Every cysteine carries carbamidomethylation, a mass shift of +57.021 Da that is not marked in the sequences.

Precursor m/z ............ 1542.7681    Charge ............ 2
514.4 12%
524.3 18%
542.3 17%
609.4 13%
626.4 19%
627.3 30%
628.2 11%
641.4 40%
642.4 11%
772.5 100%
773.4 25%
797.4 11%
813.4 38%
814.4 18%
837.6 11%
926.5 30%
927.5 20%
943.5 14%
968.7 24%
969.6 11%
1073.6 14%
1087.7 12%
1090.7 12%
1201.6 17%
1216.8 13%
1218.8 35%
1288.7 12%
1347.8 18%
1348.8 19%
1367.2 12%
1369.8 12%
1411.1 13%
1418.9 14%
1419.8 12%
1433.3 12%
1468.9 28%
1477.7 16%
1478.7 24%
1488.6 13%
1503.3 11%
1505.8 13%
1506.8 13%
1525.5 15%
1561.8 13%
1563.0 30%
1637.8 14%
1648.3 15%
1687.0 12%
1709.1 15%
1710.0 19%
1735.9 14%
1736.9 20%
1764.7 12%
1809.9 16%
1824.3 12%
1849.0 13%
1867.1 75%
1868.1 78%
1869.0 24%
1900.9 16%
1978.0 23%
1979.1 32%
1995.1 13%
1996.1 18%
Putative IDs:
* QTALDDWIFQGTFDVEHLPVPESEVVL (prob. 0.90)
Molecular formula: C142H210N32O45; Theoretical neutral mass: 3083.5128 Da; Mass error: +2.9 ppm; Share of listed intensity explained: 56%; Precursor neutral mass: 3083.522 Da; Residues whose order the peaks leave open: Q1-I8, D14-V15, H17-L18, P19-V20, P21-L27
Fragment assignments:
mz,ion
626.4,b6-H2O
627.3,b6-NH3
628.2,b6-NH3 13C
772.5,y7
773.4,y7 13C
813.4,b7-NH3
814.4,b7-NH3 13C
926.5,b8-NH3
927.5,b8-NH3 13C
943.5,b8
968.7,y9
969.6,y9 13C
1073.6,b9-NH3
1090.7,b9
1201.6,b10-NH3
1218.8,y11
1347.8,y12
1348.8,a12
1505.8,b13-H2O
1506.8,b13-NH3
1561.8,y14
1709.1,y15
1710.0,a15
1809.9,y16
1849.0,b16-H2O
1867.1,y17
1868.1,y17 13C
1995.1,y18
1996.1,y18 13C

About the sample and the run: The sample is from Cutibacterium granulosum DSM 20700. Digestion was done with trypsin. Instrument used: Orbitrap Fusion Lumos. Fragmentation used: CID. Low-resolution MS/MS; allow 0.5 m/z on fragment masses.